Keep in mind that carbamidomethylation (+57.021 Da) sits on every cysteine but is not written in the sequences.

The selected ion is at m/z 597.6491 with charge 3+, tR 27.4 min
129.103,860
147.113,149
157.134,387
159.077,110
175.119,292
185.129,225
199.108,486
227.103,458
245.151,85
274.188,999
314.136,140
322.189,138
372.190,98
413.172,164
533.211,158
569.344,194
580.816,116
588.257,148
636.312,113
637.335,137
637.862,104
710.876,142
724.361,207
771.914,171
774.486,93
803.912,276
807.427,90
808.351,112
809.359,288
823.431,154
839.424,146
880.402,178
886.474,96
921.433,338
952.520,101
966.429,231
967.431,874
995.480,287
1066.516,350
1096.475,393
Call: LAGEM(ox)LDAAEGKGSAVKK [fairly high]
Modified residues: oxidation on M5 | Formula: C75H131N21O27S | Error: +0.6 ppm | Share of listed intensity explained: 26% | Backbone bonds with an ion: 6 of 17 | Precursor neutral mass: 1789.925 Da
Ions assigned: y1-18 at 129.103, a2 at 157.134, y16(2+) at 803.912, b2 at 185.129, y16-64(2+) at 771.914, y1 at 147.113, y17(2+) at 839.424, y14(2+) at 710.876, y12(2+) at 580.816, y8 at 774.486, y17-64(2+) at 807.427
Another precursor seems to contribute: KAGDVTYADVR [z=2] - y1 at 175.119, y2 at 274.188, b4 at 372.190, y6 at 724.361, y7 at 823.431, b9 at 921.433, y9 at 995.480, y10 at 1066.516

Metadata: The sample was digested using trypsin. The mass spectrometer used was Q Exactive HF-X, with HCD as the fragmentation method.